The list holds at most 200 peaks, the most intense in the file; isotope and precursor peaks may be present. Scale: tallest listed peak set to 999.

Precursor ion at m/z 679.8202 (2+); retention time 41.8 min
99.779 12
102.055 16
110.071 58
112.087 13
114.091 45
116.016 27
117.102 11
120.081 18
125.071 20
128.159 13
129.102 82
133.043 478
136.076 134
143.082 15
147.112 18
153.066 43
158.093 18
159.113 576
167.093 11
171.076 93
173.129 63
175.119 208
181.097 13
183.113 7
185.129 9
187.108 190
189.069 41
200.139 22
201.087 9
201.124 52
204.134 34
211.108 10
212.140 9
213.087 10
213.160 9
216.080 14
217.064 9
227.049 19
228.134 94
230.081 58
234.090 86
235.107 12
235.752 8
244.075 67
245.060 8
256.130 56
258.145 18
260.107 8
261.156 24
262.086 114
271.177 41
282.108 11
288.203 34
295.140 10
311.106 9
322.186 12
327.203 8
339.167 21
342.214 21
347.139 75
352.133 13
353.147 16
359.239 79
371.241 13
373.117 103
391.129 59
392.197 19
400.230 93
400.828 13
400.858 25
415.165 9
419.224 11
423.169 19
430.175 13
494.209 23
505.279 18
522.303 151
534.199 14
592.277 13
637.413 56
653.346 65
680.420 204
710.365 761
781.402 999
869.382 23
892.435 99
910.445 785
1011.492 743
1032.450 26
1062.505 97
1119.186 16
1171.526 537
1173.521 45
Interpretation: SVC[+57.0215]TEAGMYAIR via the M+1 peak (90%)
Modified residues: carbamidomethylation on C3; Share of listed intensity explained: 79%; Precursor neutral mass: 1357.626 Da (M+1 peak)
Fragment matches: 102.055 E immonium, 112.087 R-NH3 immonium, 133.043 C(cam) immonium, 136.076 Y immonium, 158.093 y1-NH3, 159.113 a2, 175.119 y1, 185.129 internal-AI, 187.108 b2, 189.069 internal-GM, 201.087 internal-EA, 234.090 internal-C[+57.0215]T-CO, 235.107 internal-YA, 244.075 internal-C[+57.0215]T-H2O, 260.107 internal-VC[+57.0215], 262.086 internal-C[+57.0215]T, 271.177 y2-NH3, 288.203 y2, 342.214 y3-NH3, 347.139 b3, 352.133 internal-GMY, 359.239 y3, 373.117 internal-C[+57.0215]TE-H2O, 391.129 internal-C[+57.0215]TE, 423.169 internal-AGMY, 430.175 b4-H2O, 505.279 y4-NH3, 522.303 y4, 653.346 y5, 710.365 y6, 781.402 y7, 892.435 y8-H2O, 910.445 y8, 1011.492 y9, 1171.526 y10

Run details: The sample was taken from Schistosoma mansoni. The sample: material: esophageal fragment; time: adult, 45 days after mouse infection. Proteolytic enzyme: trypsin.